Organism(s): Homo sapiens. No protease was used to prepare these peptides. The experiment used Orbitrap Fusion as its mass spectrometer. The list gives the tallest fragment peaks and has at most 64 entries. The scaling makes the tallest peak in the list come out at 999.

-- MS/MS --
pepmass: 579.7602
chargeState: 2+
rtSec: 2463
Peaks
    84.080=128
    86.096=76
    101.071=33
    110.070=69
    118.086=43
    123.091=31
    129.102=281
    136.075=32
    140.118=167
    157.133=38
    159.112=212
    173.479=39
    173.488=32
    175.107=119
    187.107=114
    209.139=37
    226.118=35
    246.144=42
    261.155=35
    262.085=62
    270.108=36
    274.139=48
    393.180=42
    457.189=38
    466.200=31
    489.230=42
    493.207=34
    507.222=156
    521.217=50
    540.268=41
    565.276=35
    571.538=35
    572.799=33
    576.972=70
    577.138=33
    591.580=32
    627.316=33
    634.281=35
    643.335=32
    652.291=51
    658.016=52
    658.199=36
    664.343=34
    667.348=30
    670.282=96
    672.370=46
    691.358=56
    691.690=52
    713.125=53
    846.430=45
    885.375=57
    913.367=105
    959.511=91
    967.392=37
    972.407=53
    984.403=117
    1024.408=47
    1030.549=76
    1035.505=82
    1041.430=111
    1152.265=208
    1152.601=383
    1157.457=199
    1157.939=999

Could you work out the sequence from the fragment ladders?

Precursor record: m/z 579.7602 | charge 2+ | neutral mass 1157.506 Da.

y ions: C-terminus first, starting mass water plus a proton (19.018):
y1 118.086: +99.068 = V
y2 175.107: +57.021 = G
y3 246.144: +71.037 = A
y4 393.180: +147.036 = M(+15.99)
y5 507.222: +114.042 = N
y6 670.282: +163.060 = Y
y8 885.375: +215.093 = a gap that may be N + T, or Q + S (this step gives no order)
y9 972.407: +87.032 = S
From the final y ion to the whole peptide (MH+): 186.11 = a gap that may be S + V (this step gives no order)

b series (read from the N-terminus; start 1.007, a proton):
b2 187.107: +186.100 = a gap that may be S + V (this step gives no order)
b3 274.139: +87.032 = S
b5 489.230: +215.091 = a gap that may be N + T, or Q + S (this step gives no order)
b6 652.291: +163.061 = Y
b8 913.367: +261.076 = a gap that may be M(+15.99) + N (this step gives no order)
b9 984.403: +71.036 = A
b10 1041.430: +57.027 = G
The whole peptide (MH+ - H2O) lies 99.07 above the last b ion, matching V

What the steps support is [186.100]S[215.091]YNM(ox)AGV; they leave the rest open.

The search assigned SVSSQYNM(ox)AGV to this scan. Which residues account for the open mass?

186.100 = SV (calculated 186.100)
215.091 = SQ (calculated 215.091)
Whole peptide: calculated 1157.502 Da, measured 1157.506.

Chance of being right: 0.99
Fragment annotation: immonium Q at 101.071 | y1 at 118.086 | immonium Y at 136.075 | a2 at 159.112 | y2 at 175.107 | b2 at 187.107 | y3 at 246.144 | b3 at 274.139 | y4 at 393.180 | b5 at 489.230 | y5 at 507.222 | b6-18 at 634.281 | b6 at 652.291 | y6 at 670.282 | y8 at 885.375 | b8 at 913.367 | y9 at 972.407 | b9 at 984.403 | b10-17 at 1024.408 | b10 at 1041.430